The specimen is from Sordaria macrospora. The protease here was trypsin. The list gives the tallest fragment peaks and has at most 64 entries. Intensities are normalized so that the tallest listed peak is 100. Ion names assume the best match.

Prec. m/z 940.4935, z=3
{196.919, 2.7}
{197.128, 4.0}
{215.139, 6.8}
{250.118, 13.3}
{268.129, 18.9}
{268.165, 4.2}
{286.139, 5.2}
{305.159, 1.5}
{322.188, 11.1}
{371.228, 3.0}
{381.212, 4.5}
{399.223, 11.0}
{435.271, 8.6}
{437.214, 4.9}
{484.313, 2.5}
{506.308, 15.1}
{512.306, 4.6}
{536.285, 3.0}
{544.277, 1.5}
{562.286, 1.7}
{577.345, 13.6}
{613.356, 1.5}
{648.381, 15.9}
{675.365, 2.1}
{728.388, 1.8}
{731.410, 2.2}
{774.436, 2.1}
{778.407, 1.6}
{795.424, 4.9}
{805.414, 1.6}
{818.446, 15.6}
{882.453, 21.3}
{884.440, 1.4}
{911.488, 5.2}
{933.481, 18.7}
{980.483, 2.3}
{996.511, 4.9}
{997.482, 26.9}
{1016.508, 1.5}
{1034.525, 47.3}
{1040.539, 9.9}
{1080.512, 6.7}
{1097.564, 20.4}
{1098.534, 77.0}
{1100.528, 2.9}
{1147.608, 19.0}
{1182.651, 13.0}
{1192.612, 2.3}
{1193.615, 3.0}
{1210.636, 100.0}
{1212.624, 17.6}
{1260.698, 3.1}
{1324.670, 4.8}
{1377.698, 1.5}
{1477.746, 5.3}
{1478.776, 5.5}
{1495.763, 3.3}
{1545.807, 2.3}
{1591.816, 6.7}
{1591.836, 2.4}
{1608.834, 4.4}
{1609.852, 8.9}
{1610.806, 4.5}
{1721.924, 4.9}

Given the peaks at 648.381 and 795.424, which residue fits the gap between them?
Gap of 147.043 observed, consistent with residue mass 147.035 for methionine (M) with oxidation.

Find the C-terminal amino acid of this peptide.
That is arginine (R).

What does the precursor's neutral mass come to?
(m/z − 1.00728) × 3 = 2818.459 Da.

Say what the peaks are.
y2: 322.188
y3: 435.271
y4: 506.308
y5: 577.345
y6: 648.381
y7: 795.424
y8: 882.453
y9: 997.482
y10: 1098.534
y12: 1324.670
y15: 1609.852
y15++: 805.414
b2: 215.139
b5: 562.286
b6: 675.365
b7: 774.436
b8: 911.488
b9: 1040.539
b10: 1097.564
b11: 1210.636
b14: 1495.763
b15: 1608.834
b16: 1721.924
y2-NH3: 305.159
y7-NH3: 778.407
y8-CH4SO: 818.446
y9-CH4SO: 933.481
y10-CH4SO: 1034.525
y10-H2O: 1080.512
y11-CH4SO: 1147.608
y11-H2O: 1193.615
y12-CH4SO: 1260.698
y15-H2O: 1591.816
b2-H2O: 197.128
b3-H2O: 268.165
b5-H2O: 544.277
b14-H2O: 1477.746
a11: 1182.651
int PST-H2O: 268.129
int PST: 286.139
int IPST: 399.223
int HEGI: 437.214
int PSTLI: 512.306
int PSTLIT: 613.356

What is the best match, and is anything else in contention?
LTAFELVHEGIPSTLITDSM(+15.99)AAALFR
Reliability: almost certain

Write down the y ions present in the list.
y2, y3, y4, y5, y6, y7, y8, y9, y10, y12 and y15.